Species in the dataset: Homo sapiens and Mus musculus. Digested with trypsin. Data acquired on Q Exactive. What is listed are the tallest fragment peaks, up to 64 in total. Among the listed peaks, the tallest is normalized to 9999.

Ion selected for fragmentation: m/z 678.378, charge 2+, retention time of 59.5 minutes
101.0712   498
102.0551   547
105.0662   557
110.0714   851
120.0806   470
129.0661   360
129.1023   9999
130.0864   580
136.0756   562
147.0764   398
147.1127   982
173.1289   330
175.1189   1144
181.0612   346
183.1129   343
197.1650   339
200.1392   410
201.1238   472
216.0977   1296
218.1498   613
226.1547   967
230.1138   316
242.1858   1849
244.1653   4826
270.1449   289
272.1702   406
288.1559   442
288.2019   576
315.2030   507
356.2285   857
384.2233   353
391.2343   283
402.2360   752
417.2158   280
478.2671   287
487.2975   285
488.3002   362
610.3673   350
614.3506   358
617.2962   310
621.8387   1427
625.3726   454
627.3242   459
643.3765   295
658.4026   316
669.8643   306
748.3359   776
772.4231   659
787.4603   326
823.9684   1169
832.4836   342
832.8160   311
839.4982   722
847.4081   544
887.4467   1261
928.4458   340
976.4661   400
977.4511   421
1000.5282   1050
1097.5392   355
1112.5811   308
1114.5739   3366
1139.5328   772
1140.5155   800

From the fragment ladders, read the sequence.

The precursor appears at m/z 678.378 with charge 2+; its neutral mass is 1354.741 Da.

Start at 19.018 (water plus a proton) and follow the y series from the C-terminus:
y1 147.1127: +128.0949 = K
y2 244.1653: +97.0526 = P
y3 315.2030: +71.0377 = A
y4 402.2360: +87.0330 = S
y6 643.3765: +241.1405 = a gap (could be L/I + Q, in either order)
y7 772.4231: +129.0466 = E
y8 887.4467: +115.0236 = D
y9 1000.5282: +113.0815 = L/I
y10 1114.5739: +114.0457 = N
What remains between the final y ion and the whole peptide (MH+)? 241.17 = a gap (could be K + L/I, in either order)

b series, read from the N-terminus, starting from a proton (1.007):
b2 242.1858: +241.1785 = a gap (could be K + L/I, in either order)
b3 356.2285: +114.0427 = N

Partial sequence: [gap 241.1785]NLDE[gap 241.1405]SAPK. Mass does not tell L from I, so L stands for either.

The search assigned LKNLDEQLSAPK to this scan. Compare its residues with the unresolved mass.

241.1785 Da is LK, whose residues add up to 241.179.
241.1405 Da is QL, whose residues add up to 241.143.
The whole peptide comes to 1354.746 Da, against 1354.741 measured.

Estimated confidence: very strong
Labelled peaks: 101.0712 -> imm Q | 102.0551 -> imm E | 129.1023 -> y1-H2O | 130.0864 -> y1-NH3 | 147.1127 -> y1 | 226.1547 -> y2-H2O | 242.1858 -> b2 | 244.1653 -> y2 | 315.2030 -> y3 | 356.2285 -> b3 | 384.2233 -> y4-H2O | 402.2360 -> y4 | 621.8387 -> y11(2+) | 625.3726 -> y6-H2O | 643.3765 -> y6 | 669.8643 -> prec-NH3(2+) | 772.4231 -> y7 | 887.4467 -> y8 | 1000.5282 -> y9 | 1097.5392 -> y10-NH3 | 1114.5739 -> y10